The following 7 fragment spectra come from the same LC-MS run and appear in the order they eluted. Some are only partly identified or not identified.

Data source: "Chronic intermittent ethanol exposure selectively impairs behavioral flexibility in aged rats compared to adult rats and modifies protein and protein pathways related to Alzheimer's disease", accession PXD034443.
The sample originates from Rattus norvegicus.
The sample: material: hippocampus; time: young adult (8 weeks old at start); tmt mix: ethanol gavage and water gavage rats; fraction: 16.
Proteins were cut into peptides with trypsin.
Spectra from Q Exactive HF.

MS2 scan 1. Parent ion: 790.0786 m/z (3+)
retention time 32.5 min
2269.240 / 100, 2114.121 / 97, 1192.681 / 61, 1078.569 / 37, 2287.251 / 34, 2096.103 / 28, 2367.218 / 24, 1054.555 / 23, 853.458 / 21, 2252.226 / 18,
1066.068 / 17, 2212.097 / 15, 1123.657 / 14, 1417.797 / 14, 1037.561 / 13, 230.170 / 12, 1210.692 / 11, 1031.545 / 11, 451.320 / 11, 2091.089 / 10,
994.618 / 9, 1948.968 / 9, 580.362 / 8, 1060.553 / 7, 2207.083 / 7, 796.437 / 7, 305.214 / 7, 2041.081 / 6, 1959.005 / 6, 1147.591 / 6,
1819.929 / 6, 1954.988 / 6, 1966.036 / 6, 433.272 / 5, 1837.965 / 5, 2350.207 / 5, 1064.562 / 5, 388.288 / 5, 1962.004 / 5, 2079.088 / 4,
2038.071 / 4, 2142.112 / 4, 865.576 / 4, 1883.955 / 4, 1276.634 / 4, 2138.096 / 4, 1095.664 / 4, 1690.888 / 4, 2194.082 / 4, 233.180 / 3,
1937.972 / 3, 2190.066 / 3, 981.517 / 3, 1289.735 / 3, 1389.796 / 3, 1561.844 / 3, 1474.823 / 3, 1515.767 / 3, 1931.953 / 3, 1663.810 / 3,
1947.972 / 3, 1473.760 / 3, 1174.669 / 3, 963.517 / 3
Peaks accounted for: 305.214 whole tag; 433.272 b1; 451.320 y1; 580.362 y2; 796.437 y4; 853.458 y5; 865.576 b2; 981.517 y6; 994.618 b3; 1060.553 y7-H2O; 1078.569 y7; 1095.664 a4; 1123.657 b4; 1147.591 y8-H3PO4; 1192.681 b5-H3PO4; 1276.634 y9-H3PO4; 1289.735 b6-H3PO4; 1417.797 b7-H3PO4; 1474.823 b8-H3PO4; 1515.767 b7; 1561.844 b9-H3PO4; 1690.888 b10-H3PO4; 1819.929 b11-H3PO4; 1837.965 y11-H3PO4
Possible identities:
* (+304.21)-QK(+304.21)EES(+79.97)PQGSEEK(+304.21) 98%
PTMs: a TMTpro tag on the N-terminus, a TMTpro tag on K2, phosphorylation on S5 and a TMTpro tag on K12
Calculated mass: 2367.2141 Da
Intensity explained: 32%
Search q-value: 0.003
Measured neutral mass: 2367.214 Da

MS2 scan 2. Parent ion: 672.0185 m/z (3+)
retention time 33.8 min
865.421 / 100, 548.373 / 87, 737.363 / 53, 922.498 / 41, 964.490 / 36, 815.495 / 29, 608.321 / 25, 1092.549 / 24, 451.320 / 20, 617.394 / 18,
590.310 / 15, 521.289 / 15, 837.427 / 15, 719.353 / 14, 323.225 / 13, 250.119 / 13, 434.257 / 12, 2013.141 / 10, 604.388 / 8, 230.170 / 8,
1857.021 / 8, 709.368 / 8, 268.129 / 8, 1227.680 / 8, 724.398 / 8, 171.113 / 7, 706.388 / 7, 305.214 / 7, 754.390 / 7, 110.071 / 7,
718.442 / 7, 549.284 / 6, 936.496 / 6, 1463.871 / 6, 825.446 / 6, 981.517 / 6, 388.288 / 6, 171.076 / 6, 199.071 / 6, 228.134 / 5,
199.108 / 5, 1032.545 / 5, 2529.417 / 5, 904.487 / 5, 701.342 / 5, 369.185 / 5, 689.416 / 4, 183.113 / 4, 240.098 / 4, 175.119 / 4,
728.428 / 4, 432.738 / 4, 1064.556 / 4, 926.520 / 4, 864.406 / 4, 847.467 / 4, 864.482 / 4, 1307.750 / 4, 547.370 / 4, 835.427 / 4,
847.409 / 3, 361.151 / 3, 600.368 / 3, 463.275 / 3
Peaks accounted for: 171.113 internal-PT-CO; 199.108 internal-PT; 228.134 internal-QV; 305.214 whole tag; 434.257 b1; 451.320 y1; 521.289 b2; 590.310 b3-H2O; 608.321 b3; 706.388 y3-H2O; 709.368 a4; 719.353 b4-H2O; 724.398 y3; 737.363 b4; 825.446 y4; 837.427 a5; 847.409 b5-H2O; 865.421 b5; 904.487 y5-H2O; 922.498 y5; 936.496 a6; 964.490 b6; 1032.545 y6-H2O; 1064.556 a7; 1092.549 b7
Possible identities:
* (+304.21)-ESSEQVQPTC(+57.02)P(+15.99)K(+304.21) 70%
Measured neutral mass: 2013.034 Da

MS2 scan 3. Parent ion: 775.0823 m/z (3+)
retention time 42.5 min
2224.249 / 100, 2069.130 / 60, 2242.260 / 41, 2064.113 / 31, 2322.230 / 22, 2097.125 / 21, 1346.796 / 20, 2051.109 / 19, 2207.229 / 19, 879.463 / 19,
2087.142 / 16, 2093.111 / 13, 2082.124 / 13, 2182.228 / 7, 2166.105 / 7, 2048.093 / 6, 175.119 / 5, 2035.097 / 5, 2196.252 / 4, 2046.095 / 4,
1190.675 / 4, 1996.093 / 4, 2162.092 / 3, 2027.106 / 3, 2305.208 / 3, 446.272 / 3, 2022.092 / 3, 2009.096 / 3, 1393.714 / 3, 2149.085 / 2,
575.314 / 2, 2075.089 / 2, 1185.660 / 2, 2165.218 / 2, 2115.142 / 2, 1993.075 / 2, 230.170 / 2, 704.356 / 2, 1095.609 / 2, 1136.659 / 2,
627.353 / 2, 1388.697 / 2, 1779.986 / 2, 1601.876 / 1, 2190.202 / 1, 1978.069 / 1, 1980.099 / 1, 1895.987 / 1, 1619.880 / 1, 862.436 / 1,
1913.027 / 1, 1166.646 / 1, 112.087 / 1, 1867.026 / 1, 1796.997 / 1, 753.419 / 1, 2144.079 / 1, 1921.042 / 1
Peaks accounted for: 112.087 Imm-R-NH3; 175.119 y1; 446.272 y4; 575.314 y5; 704.356 y6; 753.419 b3; 879.463 b5-H3PO4; 1136.659 y7; 1346.796 y9; 1601.876 b8-H2O; 1619.880 b8; 1779.986 b10-H3PO4; 1867.026 b11-H3PO4; 1980.099 b12-H3PO4
Possible identities:
* (+304.21)-YREGS(+79.97)PLK(+304.21)EESLAR 90%
PTMs: a TMTpro tag on the N-terminus, phosphorylation on S5 and a TMTpro tag on K8
Calculated mass: 2322.2230 Da
Intensity explained: 12%
Source protein: Ermin (Ermn, Q5RJL0)
Measured neutral mass: 2322.225 Da

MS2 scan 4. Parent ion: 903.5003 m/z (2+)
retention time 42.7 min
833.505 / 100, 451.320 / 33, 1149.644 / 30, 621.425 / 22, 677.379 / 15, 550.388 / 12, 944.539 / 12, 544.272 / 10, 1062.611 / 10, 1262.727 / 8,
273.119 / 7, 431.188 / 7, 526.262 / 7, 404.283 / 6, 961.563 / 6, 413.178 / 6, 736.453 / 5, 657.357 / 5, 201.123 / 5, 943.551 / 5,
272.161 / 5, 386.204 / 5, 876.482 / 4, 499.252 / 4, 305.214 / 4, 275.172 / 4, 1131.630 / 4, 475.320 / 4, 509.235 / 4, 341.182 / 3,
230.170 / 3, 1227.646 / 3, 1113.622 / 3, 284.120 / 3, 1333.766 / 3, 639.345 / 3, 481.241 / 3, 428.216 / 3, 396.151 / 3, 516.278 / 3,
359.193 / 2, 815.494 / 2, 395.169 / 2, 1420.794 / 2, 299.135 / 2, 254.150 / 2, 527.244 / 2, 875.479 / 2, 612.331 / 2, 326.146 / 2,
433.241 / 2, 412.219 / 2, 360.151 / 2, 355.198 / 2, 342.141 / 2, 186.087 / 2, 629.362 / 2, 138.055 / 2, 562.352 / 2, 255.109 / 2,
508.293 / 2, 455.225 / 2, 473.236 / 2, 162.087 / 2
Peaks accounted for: 186.087 internal-GQ; 201.123 b2; 254.150 internal-SAI-H2O; 255.109 internal-SGQ-H2O; 272.161 internal-SAI; 273.119 internal-SGQ; 305.214 whole tag; 359.193 internal-SAIS; 360.151 internal-SGQS; 386.204 b4; 451.320 y1; 455.225 b5-H2O; 473.236 b5; 516.278 a6; 526.262 b6-H2O; 527.244 b6-NH3; 544.272 b6; 550.388 y2; 621.425 y3; 629.362 a7; 639.345 b7-H2O; 657.357 b7; 736.453 y4; 815.494 y5-H2O; 833.505 y5; 943.551 y6-H2O; 944.539 y6-NH3; 961.563 y6; 1062.611 y7; 1131.630 y8-H2O; 1149.644 y8; 1262.727 y9; 1333.766 y10; 1420.794 y11
Possible identities:
* LSGQSAISTQPDAVK(+304.21) 99%
PTMs: a TMTpro tag on K15
Calculated mass: 1804.9855 Da
Intensity explained: 76%
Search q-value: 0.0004
Source protein: Microtubule-actin cross-linking factor 1 (Macf1, D3ZHV2)
Measured neutral mass: 1804.986 Da

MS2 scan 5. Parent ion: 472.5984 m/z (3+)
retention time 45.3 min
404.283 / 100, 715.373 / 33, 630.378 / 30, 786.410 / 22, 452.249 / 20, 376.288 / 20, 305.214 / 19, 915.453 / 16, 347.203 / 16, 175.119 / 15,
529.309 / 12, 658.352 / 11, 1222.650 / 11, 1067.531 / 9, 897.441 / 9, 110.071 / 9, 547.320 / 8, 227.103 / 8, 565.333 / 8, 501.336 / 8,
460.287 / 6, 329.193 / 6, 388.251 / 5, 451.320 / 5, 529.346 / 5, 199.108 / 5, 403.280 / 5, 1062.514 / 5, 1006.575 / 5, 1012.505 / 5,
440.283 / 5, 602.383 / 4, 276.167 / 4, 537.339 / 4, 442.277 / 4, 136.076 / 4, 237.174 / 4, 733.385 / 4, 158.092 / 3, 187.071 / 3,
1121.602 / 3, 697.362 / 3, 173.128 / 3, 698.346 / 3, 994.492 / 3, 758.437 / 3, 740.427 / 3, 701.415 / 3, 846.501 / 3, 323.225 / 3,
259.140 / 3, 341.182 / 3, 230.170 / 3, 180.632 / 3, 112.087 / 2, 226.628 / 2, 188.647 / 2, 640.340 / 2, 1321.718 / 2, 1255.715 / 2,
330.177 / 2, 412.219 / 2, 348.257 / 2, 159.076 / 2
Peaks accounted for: 112.087 Imm-R-NH3; 158.092 y1-NH3; 159.076 internal-GE-CO; 175.119 y1; 187.071 internal-GE; 199.108 internal-PE-CO; 227.103 internal-PE; 259.140 y2-NH3; 276.167 y2; 305.214 whole tag; 329.193 y3-H2O; 330.177 y3-NH3; 347.203 y3; 376.288 a1; 404.283 b1; 442.277 y4-H2O; 460.287 y4; 501.336 b2; 529.309 y5; 602.383 a3; 630.378 b3; 640.340 y6-H2O; 658.352 y6; 697.362 y7-H2O; 698.346 y7-NH3; 701.415 b4; 715.373 y7; 740.427 b5-H2O; 758.437 b5; 786.410 y8; 897.441 y9-H2O; 915.453 y9; 994.492 y10-H2O; 1012.505 y10
Possible identities:
* (+304.21)-VPEAGES(-18.01)LATR 45%
* (+304.21)-VPEAGE(-18.01)SLATR 45%
Measured neutral mass: 1414.773 Da

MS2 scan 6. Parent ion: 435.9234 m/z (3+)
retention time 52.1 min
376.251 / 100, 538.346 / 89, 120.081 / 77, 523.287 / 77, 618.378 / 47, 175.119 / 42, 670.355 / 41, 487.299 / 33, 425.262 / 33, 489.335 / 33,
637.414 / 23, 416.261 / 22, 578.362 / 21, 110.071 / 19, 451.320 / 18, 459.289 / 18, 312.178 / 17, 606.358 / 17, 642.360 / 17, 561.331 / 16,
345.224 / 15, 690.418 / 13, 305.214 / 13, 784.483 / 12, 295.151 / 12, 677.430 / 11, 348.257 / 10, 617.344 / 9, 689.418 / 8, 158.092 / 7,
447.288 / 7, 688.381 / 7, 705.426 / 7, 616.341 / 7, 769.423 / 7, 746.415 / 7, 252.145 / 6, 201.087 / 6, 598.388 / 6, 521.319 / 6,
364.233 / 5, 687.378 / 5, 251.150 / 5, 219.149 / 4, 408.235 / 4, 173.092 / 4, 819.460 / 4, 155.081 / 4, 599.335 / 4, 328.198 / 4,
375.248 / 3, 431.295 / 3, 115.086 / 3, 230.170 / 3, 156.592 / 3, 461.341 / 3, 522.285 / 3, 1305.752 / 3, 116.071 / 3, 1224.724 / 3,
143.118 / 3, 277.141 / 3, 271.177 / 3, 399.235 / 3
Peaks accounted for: 158.092 y1-NH3; 175.119 y1; 271.177 y2-NH3; 305.214 whole tag; 328.198 y3-NH3; 345.224 y3; 348.257 a1; 376.251 b1; 399.235 y4-NH3; 416.261 y4; 461.341 a2; 487.299 y5; 489.335 b2; 616.341 y6; 617.344 y6 M+1; 618.378 b3; 670.355 y7-NH3; 687.378 y7; 688.381 y7 M+1; 689.418 b4; 690.418 b4 M+1
Possible identities:
* (+304.21)-ALEAEAAGLR selected as M+1 99%
PTMs: a TMTpro tag on the N-terminus
Calculated mass: 1303.7421 Da
Intensity explained: 42%
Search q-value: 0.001
Source protein: Myosin heavy chain 14 (Myh14, A0A8I6A9A3)
Measured neutral mass: 1304.748 Da (M+1 peak)

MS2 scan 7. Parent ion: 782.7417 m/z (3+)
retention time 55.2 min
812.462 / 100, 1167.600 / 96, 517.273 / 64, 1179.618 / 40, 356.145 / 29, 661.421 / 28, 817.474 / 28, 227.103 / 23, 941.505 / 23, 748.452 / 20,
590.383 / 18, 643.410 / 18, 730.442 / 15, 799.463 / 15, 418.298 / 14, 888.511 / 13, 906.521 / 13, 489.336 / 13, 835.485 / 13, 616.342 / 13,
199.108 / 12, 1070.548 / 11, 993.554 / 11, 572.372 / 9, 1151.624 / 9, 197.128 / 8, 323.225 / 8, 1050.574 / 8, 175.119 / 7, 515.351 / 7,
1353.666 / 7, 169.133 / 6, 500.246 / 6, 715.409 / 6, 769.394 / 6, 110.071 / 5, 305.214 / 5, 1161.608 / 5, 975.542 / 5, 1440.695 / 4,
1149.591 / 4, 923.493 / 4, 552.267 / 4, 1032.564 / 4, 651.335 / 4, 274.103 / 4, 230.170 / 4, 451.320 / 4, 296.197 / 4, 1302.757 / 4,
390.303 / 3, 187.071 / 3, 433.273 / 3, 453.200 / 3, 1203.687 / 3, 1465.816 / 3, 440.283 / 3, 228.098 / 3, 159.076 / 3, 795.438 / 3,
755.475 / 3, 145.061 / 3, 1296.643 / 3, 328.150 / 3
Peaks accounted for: 145.061 internal-SG; 159.076 internal-AS; 169.133 internal-PV-CO; 175.119 y1; 187.071 internal-GE; 197.128 internal-PV; 199.108 internal-EP-CO; 227.103 internal-EP; 274.103 internal-SGE; 296.197 internal-PVV; 305.214 whole tag; 356.145 internal-EPE; 390.303 a1; 418.298 b1; 453.200 internal-PEEP; 489.336 b2; 500.246 y5-NH3; 517.273 y5; 552.267 internal-PEEPV; 572.372 b3-H2O; 590.383 b3; 616.342 y6; 643.410 b4-H2O; 651.335 internal-PEEPVV; 661.421 b4; 715.409 y7; 730.442 b5-H2O; 748.452 b5; 795.438 y8-NH3; 812.462 y8; 817.474 b6-H2O; 835.485 b6; 888.511 b7-H2O; 906.521 b7; 923.493 y9-H2O; 941.505 y9; 975.542 b8-H2O; 993.554 b8; 1032.564 b9-H2O; 1050.574 b9; 1070.548 y10; 1149.591 y11-H2O; 1151.624 a10; 1161.608 b10-H2O; 1167.600 y11; 1179.618 b10; 1296.643 y12; 1353.666 y13; 1440.695 y14
Possible identities:
* (+304.21)-IATASSASGEPEEPVVPSASR 99%
PTMs: a TMTpro tag on the N-terminus
Calculated mass: 2345.2035 Da
Intensity explained: 91%
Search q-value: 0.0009
Source protein: Spectrin beta chain, non-erythrocytic 2 (Sptbn2, Q9QWN8)
Measured neutral mass: 2345.203 Da
Peptide ends: one end was not made by the enzyme